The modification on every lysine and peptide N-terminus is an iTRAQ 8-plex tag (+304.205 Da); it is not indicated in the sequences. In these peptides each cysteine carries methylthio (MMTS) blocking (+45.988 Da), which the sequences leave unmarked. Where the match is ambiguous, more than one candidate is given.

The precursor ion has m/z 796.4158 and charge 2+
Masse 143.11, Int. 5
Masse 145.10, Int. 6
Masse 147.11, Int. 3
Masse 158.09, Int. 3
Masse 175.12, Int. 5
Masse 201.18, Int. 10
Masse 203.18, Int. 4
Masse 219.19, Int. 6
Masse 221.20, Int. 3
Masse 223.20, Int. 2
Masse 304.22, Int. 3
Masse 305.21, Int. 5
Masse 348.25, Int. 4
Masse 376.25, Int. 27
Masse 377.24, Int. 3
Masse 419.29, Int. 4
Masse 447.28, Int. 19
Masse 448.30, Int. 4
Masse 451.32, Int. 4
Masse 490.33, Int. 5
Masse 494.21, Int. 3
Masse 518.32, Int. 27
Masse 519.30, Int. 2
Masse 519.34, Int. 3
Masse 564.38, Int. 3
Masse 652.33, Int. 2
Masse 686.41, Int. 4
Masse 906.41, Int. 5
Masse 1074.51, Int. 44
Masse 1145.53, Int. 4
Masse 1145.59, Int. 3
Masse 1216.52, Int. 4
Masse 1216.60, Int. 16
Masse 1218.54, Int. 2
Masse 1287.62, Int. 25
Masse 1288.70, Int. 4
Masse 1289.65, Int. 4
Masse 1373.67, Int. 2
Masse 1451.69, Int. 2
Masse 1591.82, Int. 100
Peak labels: 175.12 -> y1, 494.21 -> y4, 906.41 -> y8, 1074.51 -> y10, 1145.53 -> y11, 1216.60 -> y12, 376.25 -> b1, 447.28 -> b2, 518.32 -> b3, 686.41 -> b5, 348.25 -> a1, 419.29 -> a2, 490.33 -> a3, 1591.82 -> parent, 305.21 -> tag ion
Proposed peptides:
1) AAAPAPVSEAVCR [0.99]
Modifications: only the fixed ones | Elemental formula: C60[13C]7H114N19[15N]O20S2 | Calculated monoisotopic mass: 1590.8165 Da | Precursor error: +0.4 ppm | Organism: Homo sapiens | Observed mass: 1590.817 Da

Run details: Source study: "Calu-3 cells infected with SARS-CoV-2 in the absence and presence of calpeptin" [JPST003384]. Taxonomy: Homo sapiens. Recorded for this sample: strain: Calu-3; material: cells. Digested with trypsin. Data were collected on TripleTOF 5600.